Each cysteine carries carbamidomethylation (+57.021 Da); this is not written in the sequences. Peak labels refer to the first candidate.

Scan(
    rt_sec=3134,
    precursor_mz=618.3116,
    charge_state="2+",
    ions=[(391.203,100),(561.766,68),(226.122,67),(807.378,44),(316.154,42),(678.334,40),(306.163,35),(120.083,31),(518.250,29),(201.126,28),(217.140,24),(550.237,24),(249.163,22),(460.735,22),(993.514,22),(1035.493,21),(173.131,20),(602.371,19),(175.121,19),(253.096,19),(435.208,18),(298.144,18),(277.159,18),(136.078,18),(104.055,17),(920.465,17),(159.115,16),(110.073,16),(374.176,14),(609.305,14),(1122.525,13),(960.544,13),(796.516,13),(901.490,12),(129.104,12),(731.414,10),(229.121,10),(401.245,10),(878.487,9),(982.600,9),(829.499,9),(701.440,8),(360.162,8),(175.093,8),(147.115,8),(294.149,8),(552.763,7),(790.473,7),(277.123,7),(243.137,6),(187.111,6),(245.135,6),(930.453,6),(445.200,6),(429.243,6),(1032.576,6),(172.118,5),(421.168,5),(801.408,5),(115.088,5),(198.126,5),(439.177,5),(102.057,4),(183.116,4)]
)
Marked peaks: 175.121: y1, 306.163: y2, 435.208: y3, 550.237: y4, 678.334: y5, 807.378: y6, 920.465: y7, 460.735: y7++, 1035.493: y8, 518.250: y8++, 1122.525: y9, 561.766: y9++, 201.126: b2, 316.154: b3, 429.243: b4, 801.408: b7, 930.453: b8, 552.763: y9-H2O++, 183.116: b2-H2O, 298.144: b3-H2O, 173.131: a2, 401.245: a4, 609.305: prec-H2O++, 229.121: internal-DL, 243.137: internal-LE, 445.200: internal-SDLE, 102.057: immonium E, 104.055: immonium M
Peptide matches:
1) LSDLEKDEMR: 99%
Mods: none
Elemental formula: C50H86N14O20S
Precursor error: +18.0 ppm
Share of listed intensity explained: 49%
Cleavages seen: 9 of 9
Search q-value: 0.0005
From protein: Polyribonucleotide nucleotidyltransferase (pnp, A0A1D2KHP7)
Location: 301-310

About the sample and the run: The sample: material: bacterial cells; medium: meat simulation medium; time: exponential growth phase. Digest: trypsin. Fragmentation: HCD; instrument: Q Exactive HF-X.